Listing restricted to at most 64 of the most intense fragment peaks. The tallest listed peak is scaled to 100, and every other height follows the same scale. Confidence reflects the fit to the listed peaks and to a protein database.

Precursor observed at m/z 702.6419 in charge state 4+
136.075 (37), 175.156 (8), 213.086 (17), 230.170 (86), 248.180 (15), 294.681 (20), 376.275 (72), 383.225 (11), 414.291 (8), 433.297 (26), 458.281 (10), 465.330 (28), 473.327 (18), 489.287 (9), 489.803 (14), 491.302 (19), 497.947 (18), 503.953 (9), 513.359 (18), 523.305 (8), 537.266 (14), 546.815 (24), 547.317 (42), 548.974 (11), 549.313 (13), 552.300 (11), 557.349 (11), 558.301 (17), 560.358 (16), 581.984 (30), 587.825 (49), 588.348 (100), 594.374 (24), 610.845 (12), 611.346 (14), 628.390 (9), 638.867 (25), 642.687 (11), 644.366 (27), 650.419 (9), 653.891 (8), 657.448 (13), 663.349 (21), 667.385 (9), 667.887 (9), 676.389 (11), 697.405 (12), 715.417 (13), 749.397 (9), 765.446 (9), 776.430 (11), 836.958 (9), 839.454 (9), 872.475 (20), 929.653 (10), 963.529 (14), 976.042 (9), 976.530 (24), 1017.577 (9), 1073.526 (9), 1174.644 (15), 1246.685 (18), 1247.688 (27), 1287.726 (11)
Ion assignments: y1 +K[TMT6plex] 376.275; y2 +D 491.302; y3 +P 588.348; y3²⁺ 294.681; b2 +[TMT6plex]-AI 414.291; b3 +V 513.359; b4 +H 650.419; b5 +D 765.446; b5²⁺ 383.225; b8²⁺ +NK[TMT6plex]D 676.389; b10³⁺ +GT 503.953; b11²⁺ +Y 836.958; b11³⁺ 558.301; b12²⁺ +A 872.475; b12³⁺ 581.984; b8-H2O²⁺ 667.385; b14-H2O²⁺ 963.529; Imm-Y 136.075; tag ion 230.170; b8-H2O²⁺ M+1 667.887
First choice: [TMT6plex]-AIVHDNK[TMT6plex]DGTYAVTYIPDK[TMT6plex]
P(correct): 0.99
Mass error: -3.2 ppm; Cleavages seen: 11 of 18; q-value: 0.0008; From protein: Filamin-B (FLNB, O75369); Species: Homo sapiens; Residues whose order the peaks leave open: A1-I2, N6-D8, G9-T10, V13-I16

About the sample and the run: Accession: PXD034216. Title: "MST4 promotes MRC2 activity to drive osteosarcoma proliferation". The specimen is from Homo sapiens. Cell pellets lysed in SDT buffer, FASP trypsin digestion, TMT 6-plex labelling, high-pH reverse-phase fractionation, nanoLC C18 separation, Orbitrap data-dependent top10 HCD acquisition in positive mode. Sample details: strain: SaOS-2; material: osteosarcoma cells; tmt mix: MST4 overexpression and empty vector control, three replicates each. Digestion of the proteins employed trypsin. Setup: Orbitrap Fusion, HCD.